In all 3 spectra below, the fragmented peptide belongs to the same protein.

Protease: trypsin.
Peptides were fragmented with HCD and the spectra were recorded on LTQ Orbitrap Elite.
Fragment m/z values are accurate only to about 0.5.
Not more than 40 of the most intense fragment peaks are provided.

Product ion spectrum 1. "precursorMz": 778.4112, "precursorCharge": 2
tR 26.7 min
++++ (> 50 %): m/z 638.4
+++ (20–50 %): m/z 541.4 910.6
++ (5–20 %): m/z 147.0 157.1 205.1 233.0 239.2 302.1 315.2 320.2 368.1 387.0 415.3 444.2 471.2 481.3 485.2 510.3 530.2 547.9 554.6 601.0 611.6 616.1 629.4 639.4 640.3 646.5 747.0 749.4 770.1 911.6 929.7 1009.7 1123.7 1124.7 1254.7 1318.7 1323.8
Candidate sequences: {"TMSINVGSQPPPVTK": 0.99}
Marked peaks: 638.4 = y6; 910.6 = y9; 541.4 = y5; 1123.7 = y11; 302.1 = b3-H2O; 639.4 = y6 13C; 320.2 = b3; 1009.7 = y10; 205.1 = a2; 911.6 = y9 13C; 444.2 = y4; 749.4 = y7-NH3; 530.2 = b5-NH3; 1124.7 = y11 13C; 415.3 = b4-H2O; 1323.8 = y13; 646.5 = b6; 629.4 = b6-NH3; 147.0 = y1

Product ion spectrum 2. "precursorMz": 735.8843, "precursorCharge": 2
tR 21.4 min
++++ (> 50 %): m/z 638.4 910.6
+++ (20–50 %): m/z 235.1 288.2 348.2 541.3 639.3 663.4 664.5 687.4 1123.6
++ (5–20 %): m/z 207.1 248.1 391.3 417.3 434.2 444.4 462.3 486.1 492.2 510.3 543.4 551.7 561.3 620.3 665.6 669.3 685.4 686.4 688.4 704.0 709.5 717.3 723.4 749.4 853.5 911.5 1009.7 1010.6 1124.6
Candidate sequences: {"M(+15.99)SINVGSQPPPVTK": 0.99}
Marked peaks: 638.4 = y6; 910.6 = y9; 639.3 = y6 13C; 348.2 = b3; 541.3 = y5; 1123.6 = y11; 687.4 = b7-H2O; 235.1 = b2; 444.4 = y4; 462.3 = b4; 911.5 = y9 13C; 1009.7 = y10; 561.3 = b5; 688.4 = b7-H2O 13C; 248.1 = y2; 749.4 = y7-NH3; 620.3 = y6-H2O; 434.2 = a4; 207.1 = a2; 853.5 = y8; 543.4 = b5-H2O

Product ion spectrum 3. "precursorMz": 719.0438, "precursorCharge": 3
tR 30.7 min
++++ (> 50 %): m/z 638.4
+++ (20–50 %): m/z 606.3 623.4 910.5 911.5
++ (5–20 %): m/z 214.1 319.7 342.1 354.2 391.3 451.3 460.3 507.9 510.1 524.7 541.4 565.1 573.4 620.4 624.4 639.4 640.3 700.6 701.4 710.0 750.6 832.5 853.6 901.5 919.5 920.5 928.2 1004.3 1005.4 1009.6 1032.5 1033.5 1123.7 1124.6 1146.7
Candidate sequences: {"GRADVTTMSINVGSQPPPVTK": 0.99}
Marked peaks: 638.4 = y6; 910.5 = y9; 623.4 = b12++; 911.5 = y9 13C; 541.4 = y5; 507.9 = b10-H2O++; 701.4 = b7; 639.4 = y6 13C; 919.5 = b9; 1146.7 = b11; 1032.5 = b10; 1009.6 = y10; 832.5 = b8; 750.6 = b15-H2O++; 853.6 = y8; 920.5 = b9 13C; 901.5 = b9-H2O; 1123.7 = y11; 460.3 = b9++; 214.1 = b2; 319.7 = y6++; 1033.5 = b10 13C; 620.4 = y6-H2O; 1124.6 = y11 13C

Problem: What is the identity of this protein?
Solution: Endo-1,4-beta-xylanase (Ccel_0750, B8I7X1, Ruminiclostridium cellulolyticum).

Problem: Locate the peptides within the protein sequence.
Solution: GRADVTTMSINVGSQPPPVTK (216-236), TMSINVGSQPPPVTK (222-236), MSINVGSQPPPVTK (223-236).

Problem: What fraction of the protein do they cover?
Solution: 7% coverage, from 21 of 298 residues.